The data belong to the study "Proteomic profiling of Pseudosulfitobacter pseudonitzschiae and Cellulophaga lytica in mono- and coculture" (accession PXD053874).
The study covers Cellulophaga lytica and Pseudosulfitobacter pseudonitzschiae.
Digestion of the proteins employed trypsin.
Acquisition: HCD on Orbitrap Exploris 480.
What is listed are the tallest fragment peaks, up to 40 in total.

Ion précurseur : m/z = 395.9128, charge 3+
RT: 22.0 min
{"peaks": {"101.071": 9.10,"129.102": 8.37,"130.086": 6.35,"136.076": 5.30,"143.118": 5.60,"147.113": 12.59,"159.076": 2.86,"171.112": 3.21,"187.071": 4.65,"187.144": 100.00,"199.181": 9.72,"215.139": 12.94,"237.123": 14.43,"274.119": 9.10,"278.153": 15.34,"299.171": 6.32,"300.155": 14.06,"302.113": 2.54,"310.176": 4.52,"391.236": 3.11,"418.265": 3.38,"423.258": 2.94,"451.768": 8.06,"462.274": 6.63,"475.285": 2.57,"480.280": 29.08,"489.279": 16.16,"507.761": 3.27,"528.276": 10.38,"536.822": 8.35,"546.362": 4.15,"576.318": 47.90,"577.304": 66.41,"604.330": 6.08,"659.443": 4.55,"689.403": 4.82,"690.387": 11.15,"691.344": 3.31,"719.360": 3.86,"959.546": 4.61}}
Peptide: ILGGGELKASLK
Confidence in the match: near certain
Lower-ranked matches: n/a
Modifications: none; Elemental formula: C53H96N14O16; Mass error: +3.1 ppm; Intensity explained: 21%; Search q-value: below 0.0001; Precursor neutral mass: 1184.717 Da
Peaks accounted for:
ion	m/z
y1-H2O	129.102
y1-NH3	130.086
y1	147.113
a2	199.181
y4	418.265
y8++	423.258
y9++	451.768
y10++	480.280
y11++	536.822
y5	546.362
y6	659.443
y10	959.546
Another precursor seems to contribute: TIDALMK (2+, m/z 396.22): b2 215.139, y2 278.153, y3 391.236, y4 462.274, y5 577.304, y6 690.387